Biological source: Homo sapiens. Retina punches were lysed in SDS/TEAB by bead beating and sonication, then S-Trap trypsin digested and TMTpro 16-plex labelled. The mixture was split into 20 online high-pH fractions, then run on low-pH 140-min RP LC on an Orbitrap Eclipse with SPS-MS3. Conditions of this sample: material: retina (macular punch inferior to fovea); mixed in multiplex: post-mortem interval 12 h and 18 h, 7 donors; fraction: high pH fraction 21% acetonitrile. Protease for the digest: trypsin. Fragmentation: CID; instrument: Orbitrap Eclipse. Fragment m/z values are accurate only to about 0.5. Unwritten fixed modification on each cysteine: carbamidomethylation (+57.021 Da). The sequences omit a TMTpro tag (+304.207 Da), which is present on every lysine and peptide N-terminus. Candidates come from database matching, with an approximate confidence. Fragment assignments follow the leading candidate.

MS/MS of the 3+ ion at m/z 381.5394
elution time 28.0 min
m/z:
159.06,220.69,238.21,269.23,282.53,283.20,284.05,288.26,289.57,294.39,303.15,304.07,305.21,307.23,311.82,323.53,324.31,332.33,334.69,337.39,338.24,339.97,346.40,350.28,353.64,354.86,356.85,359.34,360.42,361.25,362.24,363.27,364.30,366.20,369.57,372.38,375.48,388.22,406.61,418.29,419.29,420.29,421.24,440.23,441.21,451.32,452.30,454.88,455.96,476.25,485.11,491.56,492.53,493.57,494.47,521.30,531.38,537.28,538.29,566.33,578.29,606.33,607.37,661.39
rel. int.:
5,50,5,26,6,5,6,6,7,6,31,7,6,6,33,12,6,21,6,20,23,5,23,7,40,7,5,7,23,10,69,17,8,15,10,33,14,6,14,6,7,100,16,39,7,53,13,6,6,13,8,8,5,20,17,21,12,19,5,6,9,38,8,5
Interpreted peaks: 159.06 = imm W | 220.69 = y4^2 | 269.23 = y5^2 | 303.15 = y3 | 362.24 = y6^2 | 420.29 = b1 | 421.24 = b1 isotope | 440.23 = y4 | 441.21 = y4 isotope | 537.28 = y5 | 538.29 = y5 isotope | 578.29 = a2 | 606.33 = b2 | 607.37 = b2 isotope
Interpretation: DWPHAGR
Assignment confidence: firm
Elemental formula: C45[13C]7H76N14[15N]2O13 | Theoretical neutral mass: 1141.5953 Da | Share of listed intensity explained: 40% | Cleavages seen: 4 of 6 | Source protein: tRNA-splicing endonuclease subunit Sen34 (TSEN34, Q9BSV6) | Location: 208-214 | Species: Homo sapiens | Precursor neutral mass: 1141.596 Da | Order not shown by the fragments: A5-R7